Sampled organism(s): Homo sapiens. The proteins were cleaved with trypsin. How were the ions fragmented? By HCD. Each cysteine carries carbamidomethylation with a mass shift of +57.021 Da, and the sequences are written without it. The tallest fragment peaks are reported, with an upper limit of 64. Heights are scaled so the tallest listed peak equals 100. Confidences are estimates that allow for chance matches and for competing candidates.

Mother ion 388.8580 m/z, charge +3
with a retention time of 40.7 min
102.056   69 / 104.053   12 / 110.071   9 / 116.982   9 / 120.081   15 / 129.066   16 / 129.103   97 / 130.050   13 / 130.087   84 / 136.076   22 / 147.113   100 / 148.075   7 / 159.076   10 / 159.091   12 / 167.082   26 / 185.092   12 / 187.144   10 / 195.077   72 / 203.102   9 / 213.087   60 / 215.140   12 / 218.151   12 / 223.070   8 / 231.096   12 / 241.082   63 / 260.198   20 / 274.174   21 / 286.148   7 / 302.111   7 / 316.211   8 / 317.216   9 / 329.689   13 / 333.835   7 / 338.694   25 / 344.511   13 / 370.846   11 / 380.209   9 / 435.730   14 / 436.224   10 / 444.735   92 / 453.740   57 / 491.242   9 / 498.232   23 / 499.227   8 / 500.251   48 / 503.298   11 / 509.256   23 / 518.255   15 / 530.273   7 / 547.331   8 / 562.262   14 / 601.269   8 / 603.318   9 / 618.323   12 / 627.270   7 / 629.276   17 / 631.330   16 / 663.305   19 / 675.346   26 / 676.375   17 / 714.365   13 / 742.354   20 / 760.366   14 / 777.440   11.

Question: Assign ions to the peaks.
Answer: 102.056 [a(1)]; 104.053 [imm(M)]; 129.103 [y(1)-H2O]; 130.087 [y(1)-NH3]; 147.113 [y(1)]; 231.096 [a(2)]; 241.082 [b(2)-H2O]; 260.198 [y(2)]; 274.174 [y(4)++]; 329.689 [y(5)-H2O++]; 338.694 [y(5)++]; 380.209 [y(6)-H2O++]; 444.735 [y(7)-H2O++]; 453.740 [y(7)++]; 509.256 [y(8)-H2O++]; 518.255 [y(8)++]; 530.273 [int. ERML]; 547.331 [y(4)]; 676.375 [y(5)]; 777.440 [y(6)]

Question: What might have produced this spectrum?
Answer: EEETERMLK 99%

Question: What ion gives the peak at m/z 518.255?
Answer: mz=518.255; ion=y(8)++; description=the last 8 residues (EETERMLK), charge 2+

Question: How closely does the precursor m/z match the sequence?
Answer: Theoretical m/z = 388.8570, thus error = +2.5 ppm.